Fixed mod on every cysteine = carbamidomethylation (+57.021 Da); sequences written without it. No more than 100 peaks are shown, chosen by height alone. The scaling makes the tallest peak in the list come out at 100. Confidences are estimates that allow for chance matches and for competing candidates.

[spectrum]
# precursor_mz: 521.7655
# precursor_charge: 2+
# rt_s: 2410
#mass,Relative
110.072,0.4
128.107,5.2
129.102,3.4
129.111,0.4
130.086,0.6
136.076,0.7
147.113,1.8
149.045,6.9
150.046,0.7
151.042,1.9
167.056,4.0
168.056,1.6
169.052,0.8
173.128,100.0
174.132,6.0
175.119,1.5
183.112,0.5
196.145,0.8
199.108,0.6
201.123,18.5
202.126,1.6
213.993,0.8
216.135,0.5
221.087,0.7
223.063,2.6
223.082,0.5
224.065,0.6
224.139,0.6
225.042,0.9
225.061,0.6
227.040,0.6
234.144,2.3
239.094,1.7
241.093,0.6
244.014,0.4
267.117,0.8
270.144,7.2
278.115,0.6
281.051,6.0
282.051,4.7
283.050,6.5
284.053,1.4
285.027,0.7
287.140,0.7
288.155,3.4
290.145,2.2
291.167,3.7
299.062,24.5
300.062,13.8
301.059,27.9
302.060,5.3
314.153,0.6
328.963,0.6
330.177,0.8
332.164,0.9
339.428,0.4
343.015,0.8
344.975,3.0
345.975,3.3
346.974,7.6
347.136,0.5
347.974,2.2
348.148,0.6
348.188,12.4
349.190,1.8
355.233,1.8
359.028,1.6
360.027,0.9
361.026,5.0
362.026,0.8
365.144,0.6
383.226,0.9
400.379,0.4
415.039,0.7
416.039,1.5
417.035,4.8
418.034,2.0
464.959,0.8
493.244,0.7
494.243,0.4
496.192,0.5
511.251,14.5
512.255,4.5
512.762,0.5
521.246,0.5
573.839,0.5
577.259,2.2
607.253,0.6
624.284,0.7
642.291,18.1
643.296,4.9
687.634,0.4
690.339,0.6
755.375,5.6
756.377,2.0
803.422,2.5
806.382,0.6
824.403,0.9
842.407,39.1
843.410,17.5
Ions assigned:
147.113 y1 +K
234.144 y2 +S
291.167 y3 +G
348.188 y4 +G
511.251 y5 +Y
642.291 y6 +M
755.375 y7 +L
842.407 y8 +S
201.123 b2 +SI
288.155 b3 +S
129.102 y1-H2O
130.086 y1-NH3
216.135 y2-H2O
330.177 y4-H2O
493.244 y5-H2O
624.284 y6-H2O
824.403 y8-H2O
183.112 b2-H2O
270.144 b3-H2O
383.226 b4-H2O
173.128 a2
278.115 internal YGG
314.153 internal SLM-H2O
332.164 internal SLM
365.144 internal YGGS
136.076 Y immonium
174.132 a2 isotope
202.126 b2 isotope
349.190 y4 isotope
494.243 y5-H2O isotope
512.255 y5 isotope
643.296 y6 isotope
756.377 y7 isotope
843.410 y8 isotope
Best match: SISLMYGGSK - 0.99
Chemical formula: C45H75N11O15S
Share of listed intensity explained: 61%
Protein: Src-like-adapter (SLA, Q13239)
Order not fixed by the main ion series: S1-I2

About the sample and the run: The analysed material came from Homo sapiens. The proteins were cleaved with trypsin. The technique used to fragment the peptides was HCD.